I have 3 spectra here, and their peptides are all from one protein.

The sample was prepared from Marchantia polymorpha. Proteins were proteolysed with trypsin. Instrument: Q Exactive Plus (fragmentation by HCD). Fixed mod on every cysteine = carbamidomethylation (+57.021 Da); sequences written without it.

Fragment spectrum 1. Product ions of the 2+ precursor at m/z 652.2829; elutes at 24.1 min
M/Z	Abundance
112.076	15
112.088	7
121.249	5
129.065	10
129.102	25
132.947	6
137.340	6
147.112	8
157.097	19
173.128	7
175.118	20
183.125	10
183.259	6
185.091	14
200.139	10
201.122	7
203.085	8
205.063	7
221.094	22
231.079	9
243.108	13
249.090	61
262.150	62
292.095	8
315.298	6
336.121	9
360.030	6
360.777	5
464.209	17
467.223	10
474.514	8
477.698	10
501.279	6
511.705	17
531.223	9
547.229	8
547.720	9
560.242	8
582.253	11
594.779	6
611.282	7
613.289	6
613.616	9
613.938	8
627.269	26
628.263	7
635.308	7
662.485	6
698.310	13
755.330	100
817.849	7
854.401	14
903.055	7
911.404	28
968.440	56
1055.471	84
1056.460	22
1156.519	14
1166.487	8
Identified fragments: {"175.118": "y1", "262.150": "y2", "464.209": "y4", "627.269": "y5", "698.310": "y6", "755.330": "y7", "854.401": "y8", "968.440": "y10", "1055.471": "y11", "1156.519": "y12", "249.090": "b2", "336.121": "b3", "185.091": "b2-CH4SO", "231.079": "b2-H2O", "531.223": "b6-H2O", "613.289": "b8-CH4SO", "221.094": "a2", "129.065": "GA internal", "129.102": "GV-CO internal", "157.097": "GV internal", "112.088": "imm R-NH3"}
Rank 1: M[Oxidation]TSGGVGAYSDSR (confidence 0.99)

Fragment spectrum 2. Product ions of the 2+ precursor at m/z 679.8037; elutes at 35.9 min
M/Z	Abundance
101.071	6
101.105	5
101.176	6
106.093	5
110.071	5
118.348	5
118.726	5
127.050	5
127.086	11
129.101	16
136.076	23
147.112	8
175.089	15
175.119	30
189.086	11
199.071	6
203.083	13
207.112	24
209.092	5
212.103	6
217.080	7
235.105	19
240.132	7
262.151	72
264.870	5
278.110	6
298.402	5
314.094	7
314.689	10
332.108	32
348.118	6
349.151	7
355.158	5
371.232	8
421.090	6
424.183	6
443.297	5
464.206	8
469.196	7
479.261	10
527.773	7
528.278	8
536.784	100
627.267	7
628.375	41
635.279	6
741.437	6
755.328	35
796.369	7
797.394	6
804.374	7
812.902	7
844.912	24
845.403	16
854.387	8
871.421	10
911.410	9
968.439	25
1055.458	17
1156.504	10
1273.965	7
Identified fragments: {"175.119": "y1", "262.151": "y2", "464.206": "y4", "627.267": "y5", "755.328": "y7", "854.387": "y8", "911.410": "y9", "968.439": "y10", "1055.458": "y11", "1156.504": "y12", "203.083": "b2", "635.279": "y13-H2O(2+)", "175.089": "a2", "136.076": "imm Y"}
Rank 1: AMTSGGVGAYSDSR (confidence 0.99)

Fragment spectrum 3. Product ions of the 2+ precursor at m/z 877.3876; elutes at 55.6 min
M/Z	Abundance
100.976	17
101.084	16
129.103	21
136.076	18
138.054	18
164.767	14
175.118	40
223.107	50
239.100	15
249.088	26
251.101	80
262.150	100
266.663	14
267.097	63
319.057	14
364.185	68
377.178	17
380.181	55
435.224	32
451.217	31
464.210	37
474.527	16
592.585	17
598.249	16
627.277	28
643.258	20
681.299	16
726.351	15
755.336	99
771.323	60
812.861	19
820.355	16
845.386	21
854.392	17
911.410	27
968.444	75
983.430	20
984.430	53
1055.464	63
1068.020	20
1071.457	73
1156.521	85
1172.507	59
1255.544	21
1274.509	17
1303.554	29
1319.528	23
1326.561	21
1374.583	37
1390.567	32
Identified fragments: {"175.118": "y1", "262.150": "y2", "377.178": "y3", "464.210": "y4", "627.277": "y5", "755.336": "y7", "854.392": "y8", "911.410": "y9", "968.444": "y10", "1055.464": "y11", "1156.521": "y12", "1319.528": "y13", "1390.567": "y14", "251.101": "b2", "364.185": "b3", "435.224": "b4", "598.249": "b5", "681.299": "b6-H2O", "223.107": "a2", "136.076": "imm Y"}
Rank 1: SYLAM[Dioxidation]TSGGVGAYSDSR (confidence 0.90)

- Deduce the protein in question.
  Aminotransferase class I/classII large domain-containing protein (AXG93_4689s1670, A0A176WKI5).

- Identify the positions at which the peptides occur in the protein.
  SYLAMTSGGVGAYSDSR (92-108), AMTSGGVGAYSDSR (95-108), MTSGGVGAYSDSR (96-108).

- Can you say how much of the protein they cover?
  covered=17; length=481 residues; coverage=4%